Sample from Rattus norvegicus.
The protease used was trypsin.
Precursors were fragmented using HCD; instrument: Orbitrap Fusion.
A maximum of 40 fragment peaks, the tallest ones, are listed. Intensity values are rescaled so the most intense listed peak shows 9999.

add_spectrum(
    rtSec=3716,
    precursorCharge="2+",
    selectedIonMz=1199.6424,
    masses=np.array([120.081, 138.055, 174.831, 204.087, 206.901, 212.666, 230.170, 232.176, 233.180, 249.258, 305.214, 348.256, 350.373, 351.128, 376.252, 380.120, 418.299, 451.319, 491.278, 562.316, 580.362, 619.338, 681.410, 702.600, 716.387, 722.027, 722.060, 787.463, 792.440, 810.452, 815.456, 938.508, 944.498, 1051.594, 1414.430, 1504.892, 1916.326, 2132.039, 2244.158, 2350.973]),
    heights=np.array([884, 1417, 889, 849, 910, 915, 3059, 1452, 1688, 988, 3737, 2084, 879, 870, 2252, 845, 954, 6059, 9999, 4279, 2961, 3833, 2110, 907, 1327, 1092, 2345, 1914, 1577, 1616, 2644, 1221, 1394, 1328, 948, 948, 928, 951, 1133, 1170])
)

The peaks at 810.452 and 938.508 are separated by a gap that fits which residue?
Taking the difference yields 128.056, in agreement with glutamine (Q), residue mass 128.059.

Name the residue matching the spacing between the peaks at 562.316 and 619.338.
They sit 57.022 apart, and that matches glycine (G) (residue mass 57.021).

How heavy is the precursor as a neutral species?
The neutral mass is 2397.270 Da, from (m/z − 1.00728) × 2.

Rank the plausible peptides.
(tmtpro)-ADAGPVEQQFLQETEK(tmtpro)
Reliability: confident, 99%

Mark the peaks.
y1 = 451.319, y2 = 580.362, y3 = 681.410, y4 = 810.452, y5 = 938.508, y6 = 1051.594, b1 = 376.252, b2 = 491.278, b3 = 562.316, b4 = 619.338, b5 = 716.387, b6 = 815.456, b7 = 944.498, y4-18 = 792.440, a1 = 348.256, a6 = 787.463, Imm-F = 120.081, tag ion = 305.214

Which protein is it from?
RCG41048, isoform CRA_a (Akap9, A6K272), residues 1937 to 1952.

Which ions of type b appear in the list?
b1, b2, b3, b4, b5, b6 and b7.

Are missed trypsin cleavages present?
No missed cleavages.

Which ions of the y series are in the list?
y1, y2, y3, y4, y5 and y6.